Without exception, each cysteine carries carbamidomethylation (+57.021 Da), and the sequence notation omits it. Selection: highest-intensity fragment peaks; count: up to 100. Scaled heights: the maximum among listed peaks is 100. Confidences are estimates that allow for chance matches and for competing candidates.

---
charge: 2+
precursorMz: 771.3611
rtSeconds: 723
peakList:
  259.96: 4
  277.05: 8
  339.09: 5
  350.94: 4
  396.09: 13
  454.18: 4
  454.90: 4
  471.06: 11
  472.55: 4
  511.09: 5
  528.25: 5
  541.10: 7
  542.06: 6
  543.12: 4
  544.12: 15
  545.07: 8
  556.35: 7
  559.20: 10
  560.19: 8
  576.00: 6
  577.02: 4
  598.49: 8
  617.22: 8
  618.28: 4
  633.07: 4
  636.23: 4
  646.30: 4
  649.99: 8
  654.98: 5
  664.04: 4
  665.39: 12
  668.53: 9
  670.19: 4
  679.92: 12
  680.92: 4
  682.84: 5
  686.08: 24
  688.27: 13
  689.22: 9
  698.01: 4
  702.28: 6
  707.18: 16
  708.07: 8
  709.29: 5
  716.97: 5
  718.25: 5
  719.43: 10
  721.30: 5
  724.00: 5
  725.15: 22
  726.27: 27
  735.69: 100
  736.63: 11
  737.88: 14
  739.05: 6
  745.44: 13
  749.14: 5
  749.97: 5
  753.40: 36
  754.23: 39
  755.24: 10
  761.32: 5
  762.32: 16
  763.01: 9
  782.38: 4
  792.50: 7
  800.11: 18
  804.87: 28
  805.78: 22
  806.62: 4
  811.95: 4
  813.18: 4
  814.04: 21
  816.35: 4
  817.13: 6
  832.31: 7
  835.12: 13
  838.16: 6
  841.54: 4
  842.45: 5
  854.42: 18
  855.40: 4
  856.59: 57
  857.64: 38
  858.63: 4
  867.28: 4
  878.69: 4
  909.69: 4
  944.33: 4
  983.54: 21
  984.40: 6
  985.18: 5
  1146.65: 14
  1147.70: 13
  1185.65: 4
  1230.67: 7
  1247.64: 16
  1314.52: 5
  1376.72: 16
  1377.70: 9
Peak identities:
ion	m/z
y2-18	277.05
b3-18	339.09
y3	396.09
y4	559.20
b5	598.49
y5-18	670.19
y5	688.27
b6	726.27
precursor-18^2	762.32
y6	816.35
b7	854.42
b7 iso1	855.40
y7	944.33
b8	983.54
b8 iso1	984.40
b9	1146.65
y9	1185.65
b10-17	1230.67
b10	1247.64
y10	1314.52
b11	1376.72
b11 iso1	1377.70
Top hit: KVEQLQQEYTEM[Oxidation]
Confidence in the match: very strong, 99%
Theoretical neutral mass: 1540.7079 Da; Share of listed intensity explained: 21%; Cleavages seen: 9 of 11; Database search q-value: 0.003; Taxon: Homo sapiens; Termini: one end was not made by the enzyme

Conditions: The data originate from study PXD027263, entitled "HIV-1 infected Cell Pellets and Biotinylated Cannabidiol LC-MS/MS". Sample organism: Homo sapiens. Cell lysates incubated with biotinylated CBD or D-biotin, streptavidin-Sepharose pull-down, TNE50/TNE300 washes; on-bead reduction, alkylation, trypsin digest, ZipTip; nanoLC C18 60 min gradient, Orbitrap Fusion DDA with CID. Conditions of this sample: strain: U1 (HIV-1 infected promonocytic cell line); material: cell lysate, PMA-differentiated monocyte-derived macrophages; treatment: D-biotin (control bait); extract: streptavidin pull-down, low salt wash (TNE50 + 0.1% NP40). The digest was prepared with trypsin. Spectra were acquired by CID fragmentation; the instrument was Orbitrap Fusion. Fragment m/z values are accurate only to about 0.5.